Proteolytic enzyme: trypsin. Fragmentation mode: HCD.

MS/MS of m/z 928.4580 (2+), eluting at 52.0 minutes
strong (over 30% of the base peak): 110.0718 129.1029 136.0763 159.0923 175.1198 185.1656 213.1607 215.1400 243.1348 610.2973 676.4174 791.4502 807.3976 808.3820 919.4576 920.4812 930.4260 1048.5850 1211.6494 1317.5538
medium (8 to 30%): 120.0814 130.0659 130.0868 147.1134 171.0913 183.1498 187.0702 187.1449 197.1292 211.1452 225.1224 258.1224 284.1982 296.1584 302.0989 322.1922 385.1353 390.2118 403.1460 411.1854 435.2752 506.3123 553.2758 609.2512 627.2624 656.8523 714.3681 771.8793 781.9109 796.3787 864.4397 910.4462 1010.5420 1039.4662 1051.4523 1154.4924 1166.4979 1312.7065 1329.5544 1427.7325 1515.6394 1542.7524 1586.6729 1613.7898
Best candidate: ELADDTYKEDGIALFR, probability 0.99
Modified residues: none
Precursor error: +0.8 ppm
Intensity explained: 52%
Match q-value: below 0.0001
Observed mass: 1854.901 Da
Marked peaks: 120.0814 -> imm. F | 136.0763 -> imm. Y | 175.1198 -> y1 | 215.1400 -> a2 | 225.1224 -> b2-18 | 243.1348 -> b2 | 296.1584 -> b3-18 | 302.0989 -> int. ADD | 322.1922 -> y2 | 403.1460 -> int. ADDT | 411.1854 -> b4-18 | 435.2752 -> y3 | 506.3123 -> y4 | 627.2624 -> b6-18 | 656.8523 -> y11^2+ | 676.4174 -> y6 | 714.3681 -> y12^2+ | 771.8793 -> y13^2+ | 791.4502 -> y7 | 807.3976 -> y14^2+ | 919.4576 -> prec-18^2+ | 920.4812 -> y8 | 1048.5850 -> y9 | 1211.6494 -> y10 | 1312.7065 -> y11 | 1427.7325 -> y12 | 1542.7524 -> y13 | 1613.7898 -> y14